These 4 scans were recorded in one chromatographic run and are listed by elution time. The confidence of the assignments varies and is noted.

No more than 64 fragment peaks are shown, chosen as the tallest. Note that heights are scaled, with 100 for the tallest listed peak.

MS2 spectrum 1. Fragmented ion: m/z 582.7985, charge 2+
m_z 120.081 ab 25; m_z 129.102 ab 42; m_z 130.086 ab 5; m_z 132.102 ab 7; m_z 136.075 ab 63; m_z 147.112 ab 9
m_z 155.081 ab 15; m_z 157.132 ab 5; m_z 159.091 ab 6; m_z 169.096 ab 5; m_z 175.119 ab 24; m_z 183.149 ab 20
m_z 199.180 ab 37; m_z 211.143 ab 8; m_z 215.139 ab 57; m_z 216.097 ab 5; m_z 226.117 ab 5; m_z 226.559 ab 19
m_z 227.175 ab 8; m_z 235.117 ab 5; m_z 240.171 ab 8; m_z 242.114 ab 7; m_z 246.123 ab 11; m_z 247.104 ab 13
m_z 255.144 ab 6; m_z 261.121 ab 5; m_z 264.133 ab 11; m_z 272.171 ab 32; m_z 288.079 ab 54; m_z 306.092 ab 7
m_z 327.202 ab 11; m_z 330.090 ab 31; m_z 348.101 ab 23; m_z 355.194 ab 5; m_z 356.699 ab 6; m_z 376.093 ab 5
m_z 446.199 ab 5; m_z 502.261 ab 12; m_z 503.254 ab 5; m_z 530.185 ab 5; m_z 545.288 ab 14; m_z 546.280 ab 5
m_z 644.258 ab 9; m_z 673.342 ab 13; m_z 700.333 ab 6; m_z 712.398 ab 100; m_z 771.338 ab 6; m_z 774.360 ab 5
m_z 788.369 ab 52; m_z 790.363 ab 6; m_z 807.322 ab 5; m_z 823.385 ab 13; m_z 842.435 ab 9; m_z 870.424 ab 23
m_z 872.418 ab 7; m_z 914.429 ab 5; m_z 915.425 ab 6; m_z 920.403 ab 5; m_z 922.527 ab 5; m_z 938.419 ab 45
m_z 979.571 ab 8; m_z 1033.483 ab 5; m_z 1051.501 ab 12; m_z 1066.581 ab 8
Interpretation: LLDERNEYL (70%) or none of these (30%)
Fragment matches:
m_z 120.081 ab 25 assignment ?; m_z 129.102 ab 42 assignment ?; m_z 130.086 ab 5 assignment ?; m_z 132.102 ab 7 assignment y1; m_z 136.075 ab 63 assignment Y immonium; m_z 147.112 ab 9 assignment ?
m_z 155.081 ab 15 assignment ?; m_z 157.132 ab 5 assignment ?; m_z 159.091 ab 6 assignment ?; m_z 169.096 ab 5 assignment ?; m_z 175.119 ab 24 assignment ?; m_z 183.149 ab 20 assignment ?
m_z 199.180 ab 37 assignment a2; m_z 211.143 ab 8 assignment ?; m_z 215.139 ab 57 assignment ?; m_z 216.097 ab 5 assignment ?; m_z 226.117 ab 5 assignment ?; m_z 226.559 ab 19 assignment ?
m_z 227.175 ab 8 assignment b2; m_z 235.117 ab 5 assignment ?; m_z 240.171 ab 8 assignment ?; m_z 242.114 ab 7 assignment ?; m_z 246.123 ab 11 assignment ?; m_z 247.104 ab 13 assignment ?
m_z 255.144 ab 6 assignment ?; m_z 261.121 ab 5 assignment ?; m_z 264.133 ab 11 assignment ?; m_z 272.171 ab 32 assignment ?; m_z 288.079 ab 54 assignment ?; m_z 306.092 ab 7 assignment ?
m_z 327.202 ab 11 assignment ?; m_z 330.090 ab 31 assignment ?; m_z 348.101 ab 23 assignment ?; m_z 355.194 ab 5 assignment ?; m_z 356.699 ab 6 assignment ?; m_z 376.093 ab 5 assignment ?
m_z 446.199 ab 5 assignment ?; m_z 502.261 ab 12 assignment ?; m_z 503.254 ab 5 assignment ?; m_z 530.185 ab 5 assignment ?; m_z 545.288 ab 14 assignment ?; m_z 546.280 ab 5 assignment ?
m_z 644.258 ab 9 assignment ?; m_z 673.342 ab 13 assignment ?; m_z 700.333 ab 6 assignment ?; m_z 712.398 ab 100 assignment ?; m_z 771.338 ab 6 assignment ?; m_z 774.360 ab 5 assignment ?
m_z 788.369 ab 52 assignment ?; m_z 790.363 ab 6 assignment ?; m_z 807.322 ab 5 assignment ?; m_z 823.385 ab 13 assignment y6; m_z 842.435 ab 9 assignment a7; m_z 870.424 ab 23 assignment b7
m_z 872.418 ab 7 assignment ?; m_z 914.429 ab 5 assignment ?; m_z 915.425 ab 6 assignment ?; m_z 920.403 ab 5 assignment y7-H2O; m_z 922.527 ab 5 assignment ?; m_z 938.419 ab 45 assignment y7
m_z 979.571 ab 8 assignment ?; m_z 1033.483 ab 5 assignment b8; m_z 1051.501 ab 12 assignment y8; m_z 1066.581 ab 8 assignment ?

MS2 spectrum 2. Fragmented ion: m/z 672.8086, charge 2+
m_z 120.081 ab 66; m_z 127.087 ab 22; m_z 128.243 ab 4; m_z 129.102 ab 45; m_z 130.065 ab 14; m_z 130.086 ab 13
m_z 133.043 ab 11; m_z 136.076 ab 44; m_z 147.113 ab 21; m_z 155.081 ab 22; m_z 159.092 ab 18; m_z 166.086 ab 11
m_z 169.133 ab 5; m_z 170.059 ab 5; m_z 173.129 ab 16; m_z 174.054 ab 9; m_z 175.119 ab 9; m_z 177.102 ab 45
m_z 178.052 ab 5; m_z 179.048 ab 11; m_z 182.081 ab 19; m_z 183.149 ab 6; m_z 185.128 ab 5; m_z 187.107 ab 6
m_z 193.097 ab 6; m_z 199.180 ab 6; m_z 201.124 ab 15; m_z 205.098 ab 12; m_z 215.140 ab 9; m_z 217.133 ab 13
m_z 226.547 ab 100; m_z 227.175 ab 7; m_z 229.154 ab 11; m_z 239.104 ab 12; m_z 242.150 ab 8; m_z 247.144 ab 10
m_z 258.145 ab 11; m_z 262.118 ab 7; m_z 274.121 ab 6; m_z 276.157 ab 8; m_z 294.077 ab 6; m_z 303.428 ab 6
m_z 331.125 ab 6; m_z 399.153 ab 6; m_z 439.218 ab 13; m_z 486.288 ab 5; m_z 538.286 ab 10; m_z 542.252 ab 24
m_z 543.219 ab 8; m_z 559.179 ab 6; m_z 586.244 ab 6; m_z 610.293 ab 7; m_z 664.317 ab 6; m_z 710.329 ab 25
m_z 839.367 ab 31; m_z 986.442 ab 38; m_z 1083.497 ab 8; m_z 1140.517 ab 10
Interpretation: GFGPFEGDVYEK (99%)
Fragment matches:
m_z 120.081 ab 66 assignment F immonium; m_z 127.087 ab 22 assignment int GP-CO; m_z 128.243 ab 4 assignment ?; m_z 129.102 ab 45 assignment y1-H2O; m_z 130.065 ab 14 assignment ?; m_z 130.086 ab 13 assignment y1-NH3
m_z 133.043 ab 11 assignment ?; m_z 136.076 ab 44 assignment Y immonium; m_z 147.113 ab 21 assignment y1; m_z 155.081 ab 22 assignment int GP; m_z 159.092 ab 18 assignment ?; m_z 166.086 ab 11 assignment ?
m_z 169.133 ab 5 assignment ?; m_z 170.059 ab 5 assignment ?; m_z 173.129 ab 16 assignment ?; m_z 174.054 ab 9 assignment ?; m_z 175.119 ab 9 assignment ?; m_z 177.102 ab 45 assignment a2
m_z 178.052 ab 5 assignment ?; m_z 179.048 ab 11 assignment ?; m_z 182.081 ab 19 assignment ?; m_z 183.149 ab 6 assignment ?; m_z 185.128 ab 5 assignment ?; m_z 187.107 ab 6 assignment ?
m_z 193.097 ab 6 assignment ?; m_z 199.180 ab 6 assignment ?; m_z 201.124 ab 15 assignment ?; m_z 205.098 ab 12 assignment b2; m_z 215.140 ab 9 assignment ?; m_z 217.133 ab 13 assignment ?
m_z 226.547 ab 100 assignment ?; m_z 227.175 ab 7 assignment ?; m_z 229.154 ab 11 assignment ?; m_z 239.104 ab 12 assignment ?; m_z 242.150 ab 8 assignment ?; m_z 247.144 ab 10 assignment ?
m_z 258.145 ab 11 assignment y2-H2O; m_z 262.118 ab 7 assignment b3; m_z 274.121 ab 6 assignment ?; m_z 276.157 ab 8 assignment y2; m_z 294.077 ab 6 assignment ?; m_z 303.428 ab 6 assignment ?
m_z 331.125 ab 6 assignment ?; m_z 399.153 ab 6 assignment ?; m_z 439.218 ab 13 assignment y3; m_z 486.288 ab 5 assignment ?; m_z 538.286 ab 10 assignment y4; m_z 542.252 ab 24 assignment y9++
m_z 543.219 ab 8 assignment ?; m_z 559.179 ab 6 assignment ?; m_z 586.244 ab 6 assignment ?; m_z 610.293 ab 7 assignment ?; m_z 664.317 ab 6 assignment ?; m_z 710.329 ab 25 assignment y6
m_z 839.367 ab 31 assignment ?; m_z 986.442 ab 38 assignment y8; m_z 1083.497 ab 8 assignment y9; m_z 1140.517 ab 10 assignment y10

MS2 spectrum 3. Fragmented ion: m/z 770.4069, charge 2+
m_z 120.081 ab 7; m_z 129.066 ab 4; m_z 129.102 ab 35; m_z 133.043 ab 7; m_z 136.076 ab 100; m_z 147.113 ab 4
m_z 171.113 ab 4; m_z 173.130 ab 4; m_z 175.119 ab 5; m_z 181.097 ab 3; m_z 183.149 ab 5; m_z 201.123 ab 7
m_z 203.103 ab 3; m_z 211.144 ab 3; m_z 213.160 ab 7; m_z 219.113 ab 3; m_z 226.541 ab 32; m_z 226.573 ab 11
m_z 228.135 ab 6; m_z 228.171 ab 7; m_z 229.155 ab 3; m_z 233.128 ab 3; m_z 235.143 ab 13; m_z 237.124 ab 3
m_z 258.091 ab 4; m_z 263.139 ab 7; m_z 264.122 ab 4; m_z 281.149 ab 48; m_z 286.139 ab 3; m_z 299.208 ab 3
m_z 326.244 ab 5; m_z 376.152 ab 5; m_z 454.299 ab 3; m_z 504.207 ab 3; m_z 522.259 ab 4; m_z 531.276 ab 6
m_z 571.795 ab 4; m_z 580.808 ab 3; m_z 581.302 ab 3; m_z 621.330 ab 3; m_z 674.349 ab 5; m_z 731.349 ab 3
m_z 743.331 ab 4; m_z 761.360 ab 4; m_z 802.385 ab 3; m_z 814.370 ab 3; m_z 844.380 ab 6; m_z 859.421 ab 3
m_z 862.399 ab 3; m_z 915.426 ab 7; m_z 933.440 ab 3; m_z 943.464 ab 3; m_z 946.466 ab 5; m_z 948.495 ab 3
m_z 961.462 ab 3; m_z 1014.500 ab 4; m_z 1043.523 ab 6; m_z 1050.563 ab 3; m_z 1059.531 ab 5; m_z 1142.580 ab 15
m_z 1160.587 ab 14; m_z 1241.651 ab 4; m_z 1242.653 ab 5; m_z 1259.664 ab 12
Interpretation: VKAPYDGAGSLTVYV (98%)
Fragment matches:
m_z 120.081 ab 7 assignment ?; m_z 129.066 ab 4 assignment int GA; m_z 129.102 ab 35 assignment ?; m_z 133.043 ab 7 assignment ?; m_z 136.076 ab 100 assignment Y immonium; m_z 147.113 ab 4 assignment ?
m_z 171.113 ab 4 assignment ?; m_z 173.130 ab 4 assignment int SL-CO; m_z 175.119 ab 5 assignment ?; m_z 181.097 ab 3 assignment ?; m_z 183.149 ab 5 assignment ?; m_z 201.123 ab 7 assignment int SL
m_z 203.103 ab 3 assignment ?; m_z 211.144 ab 3 assignment b2-NH3; m_z 213.160 ab 7 assignment ?; m_z 219.113 ab 3 assignment ?; m_z 226.541 ab 32 assignment ?; m_z 226.573 ab 11 assignment ?
m_z 228.135 ab 6 assignment ?; m_z 228.171 ab 7 assignment b2; m_z 229.155 ab 3 assignment ?; m_z 233.128 ab 3 assignment ?; m_z 235.143 ab 13 assignment ?; m_z 237.124 ab 3 assignment ?
m_z 258.091 ab 4 assignment ?; m_z 263.139 ab 7 assignment y2-H2O; m_z 264.122 ab 4 assignment ?; m_z 281.149 ab 48 assignment y2; m_z 286.139 ab 3 assignment ?; m_z 299.208 ab 3 assignment b3
m_z 326.244 ab 5 assignment ?; m_z 376.152 ab 5 assignment int PYD; m_z 454.299 ab 3 assignment ?; m_z 504.207 ab 3 assignment int PYDGA; m_z 522.259 ab 4 assignment ?; m_z 531.276 ab 6 assignment ?
m_z 571.795 ab 4 assignment b12-H2O++; m_z 580.808 ab 3 assignment b12++; m_z 581.302 ab 3 assignment ?; m_z 621.330 ab 3 assignment b13-H2O++; m_z 674.349 ab 5 assignment b6; m_z 731.349 ab 3 assignment ?
m_z 743.331 ab 4 assignment ?; m_z 761.360 ab 4 assignment ?; m_z 802.385 ab 3 assignment ?; m_z 814.370 ab 3 assignment ?; m_z 844.380 ab 6 assignment ?; m_z 859.421 ab 3 assignment b9
m_z 862.399 ab 3 assignment ?; m_z 915.426 ab 7 assignment ?; m_z 933.440 ab 3 assignment ?; m_z 943.464 ab 3 assignment ?; m_z 946.466 ab 5 assignment b10; m_z 948.495 ab 3 assignment ?
m_z 961.462 ab 3 assignment ?; m_z 1014.500 ab 4 assignment ?; m_z 1043.523 ab 6 assignment ?; m_z 1050.563 ab 3 assignment ?; m_z 1059.531 ab 5 assignment b11; m_z 1142.580 ab 15 assignment b12-H2O
m_z 1160.587 ab 14 assignment b12; m_z 1241.651 ab 4 assignment b13-H2O; m_z 1242.653 ab 5 assignment b13-NH3; m_z 1259.664 ab 12 assignment b13

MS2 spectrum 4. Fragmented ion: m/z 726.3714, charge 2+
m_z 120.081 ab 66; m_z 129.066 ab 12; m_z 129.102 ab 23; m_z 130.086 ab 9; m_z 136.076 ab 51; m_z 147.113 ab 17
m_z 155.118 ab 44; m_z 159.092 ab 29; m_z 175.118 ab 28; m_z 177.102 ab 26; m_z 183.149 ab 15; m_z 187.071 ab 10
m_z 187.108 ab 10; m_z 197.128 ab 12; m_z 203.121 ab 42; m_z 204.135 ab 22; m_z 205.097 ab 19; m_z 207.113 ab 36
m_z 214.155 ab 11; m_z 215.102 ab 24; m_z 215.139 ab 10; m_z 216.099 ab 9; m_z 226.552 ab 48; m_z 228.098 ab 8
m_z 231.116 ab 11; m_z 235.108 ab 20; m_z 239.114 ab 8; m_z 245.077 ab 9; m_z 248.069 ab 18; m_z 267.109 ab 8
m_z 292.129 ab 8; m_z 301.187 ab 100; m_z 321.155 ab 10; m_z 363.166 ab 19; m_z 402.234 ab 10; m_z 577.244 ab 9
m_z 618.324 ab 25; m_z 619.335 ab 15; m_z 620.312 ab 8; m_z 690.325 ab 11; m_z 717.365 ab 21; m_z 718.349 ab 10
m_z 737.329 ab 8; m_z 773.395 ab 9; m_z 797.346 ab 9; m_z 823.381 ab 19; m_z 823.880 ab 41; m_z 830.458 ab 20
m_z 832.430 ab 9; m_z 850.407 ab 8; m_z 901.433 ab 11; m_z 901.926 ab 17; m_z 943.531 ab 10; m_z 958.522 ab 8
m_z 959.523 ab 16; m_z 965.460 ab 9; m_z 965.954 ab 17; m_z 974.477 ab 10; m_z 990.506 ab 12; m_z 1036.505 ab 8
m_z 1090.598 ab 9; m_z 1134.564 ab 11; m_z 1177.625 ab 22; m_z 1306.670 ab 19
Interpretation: GFIGSPSMNFIPGK (80%) or none of these (20%)
Fragment matches:
m_z 120.081 ab 66 assignment F immonium; m_z 129.066 ab 12 assignment ?; m_z 129.102 ab 23 assignment y1-H2O; m_z 130.086 ab 9 assignment y1-NH3; m_z 136.076 ab 51 assignment ?; m_z 147.113 ab 17 assignment y1
m_z 155.118 ab 44 assignment ?; m_z 159.092 ab 29 assignment ?; m_z 175.118 ab 28 assignment ?; m_z 177.102 ab 26 assignment a2; m_z 183.149 ab 15 assignment ?; m_z 187.071 ab 10 assignment ?
m_z 187.108 ab 10 assignment y2-NH3; m_z 197.128 ab 12 assignment ?; m_z 203.121 ab 42 assignment ?; m_z 204.135 ab 22 assignment y2; m_z 205.097 ab 19 assignment b2; m_z 207.113 ab 36 assignment ?
m_z 214.155 ab 11 assignment ?; m_z 215.102 ab 24 assignment ?; m_z 215.139 ab 10 assignment ?; m_z 216.099 ab 9 assignment ?; m_z 226.552 ab 48 assignment ?; m_z 228.098 ab 8 assignment ?
m_z 231.116 ab 11 assignment ?; m_z 235.108 ab 20 assignment ?; m_z 239.114 ab 8 assignment ?; m_z 245.077 ab 9 assignment ?; m_z 248.069 ab 18 assignment ?; m_z 267.109 ab 8 assignment ?
m_z 292.129 ab 8 assignment ?; m_z 301.187 ab 100 assignment y3; m_z 321.155 ab 10 assignment ?; m_z 363.166 ab 19 assignment ?; m_z 402.234 ab 10 assignment ?; m_z 577.244 ab 9 assignment int PSMNF
m_z 618.324 ab 25 assignment ?; m_z 619.335 ab 15 assignment ?; m_z 620.312 ab 8 assignment ?; m_z 690.325 ab 11 assignment int PSMNFI; m_z 717.365 ab 21 assignment p-H2O++; m_z 718.349 ab 10 assignment ?
m_z 737.329 ab 8 assignment ?; m_z 773.395 ab 9 assignment ?; m_z 797.346 ab 9 assignment ?; m_z 823.381 ab 19 assignment ?; m_z 823.880 ab 41 assignment ?; m_z 830.458 ab 20 assignment ?
m_z 832.430 ab 9 assignment ?; m_z 850.407 ab 8 assignment ?; m_z 901.433 ab 11 assignment ?; m_z 901.926 ab 17 assignment ?; m_z 943.531 ab 10 assignment ?; m_z 958.522 ab 8 assignment ?
m_z 959.523 ab 16 assignment ?; m_z 965.460 ab 9 assignment ?; m_z 965.954 ab 17 assignment ?; m_z 974.477 ab 10 assignment ?; m_z 990.506 ab 12 assignment y9; m_z 1036.505 ab 8 assignment ?
m_z 1090.598 ab 9 assignment ?; m_z 1134.564 ab 11 assignment y11; m_z 1177.625 ab 22 assignment ?; m_z 1306.670 ab 19 assignment ?

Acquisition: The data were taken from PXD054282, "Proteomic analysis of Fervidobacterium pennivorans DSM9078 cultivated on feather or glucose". The sample was sourced from Fervidobacterium pennivorans DSM 9078. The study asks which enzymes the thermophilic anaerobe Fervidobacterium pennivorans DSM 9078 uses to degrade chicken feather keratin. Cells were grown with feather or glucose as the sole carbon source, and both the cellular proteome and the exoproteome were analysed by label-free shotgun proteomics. Sample details: strain: DSM 9078; genome: CP003260. Digestion: trypsin. Measurements were performed with Orbitrap Exploris 480 as the instrument.